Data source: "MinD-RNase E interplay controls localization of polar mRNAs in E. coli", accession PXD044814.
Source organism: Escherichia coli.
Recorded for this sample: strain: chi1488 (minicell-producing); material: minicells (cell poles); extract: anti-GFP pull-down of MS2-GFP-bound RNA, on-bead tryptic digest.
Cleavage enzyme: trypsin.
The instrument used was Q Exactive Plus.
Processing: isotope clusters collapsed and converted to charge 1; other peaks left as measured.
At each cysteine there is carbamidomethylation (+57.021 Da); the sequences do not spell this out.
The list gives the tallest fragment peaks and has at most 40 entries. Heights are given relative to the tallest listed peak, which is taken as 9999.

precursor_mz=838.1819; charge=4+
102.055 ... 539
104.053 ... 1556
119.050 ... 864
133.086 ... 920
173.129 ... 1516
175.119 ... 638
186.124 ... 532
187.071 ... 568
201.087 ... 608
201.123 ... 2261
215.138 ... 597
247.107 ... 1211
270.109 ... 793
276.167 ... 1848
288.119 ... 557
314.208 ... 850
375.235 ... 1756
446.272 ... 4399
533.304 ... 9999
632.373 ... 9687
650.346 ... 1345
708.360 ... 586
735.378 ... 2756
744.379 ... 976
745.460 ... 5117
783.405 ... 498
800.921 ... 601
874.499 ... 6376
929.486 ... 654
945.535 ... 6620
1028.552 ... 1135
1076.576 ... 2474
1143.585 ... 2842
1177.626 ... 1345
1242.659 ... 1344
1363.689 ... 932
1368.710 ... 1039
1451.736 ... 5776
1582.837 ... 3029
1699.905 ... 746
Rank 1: SLIEDSVGKVDVGSTLVESAGETMAEIVSAVTR
ID confidence: 0.99
Other candidates: none found
PTMs: none; Molecular formula: C141H241N37O54S; Theoretical neutral mass: 3348.6970 Da; Error: +0.4 ppm; Matched intensity: 87%; Bond coverage: 21 of 32; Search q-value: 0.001; Source protein: Methyl-accepting chemotaxis protein I (tsr, P02942); Taxon: Escherichia coli
What each peak is:
102.055,imm. E
104.053,imm. M
173.129,a2
175.119,y1
186.124,GK internal
187.071,GE internal
201.087,AE internal
201.123,b2
215.138,TL internal
270.109,ESA-18 internal
276.167,y2
288.119,ESA internal
314.208,b3
375.235,y3
446.272,y4
533.304,y5
632.373,y6
650.346,b13^2
735.378,b15-18^2
744.379,b7
745.460,y7
800.921,b16^2
874.499,y8
929.486,b9
945.535,y9
1076.576,y10
1143.585,b11
1177.626,y11
1242.659,b12
1363.689,y13
1368.710,b14-18
1582.837,b16-18
1699.905,b17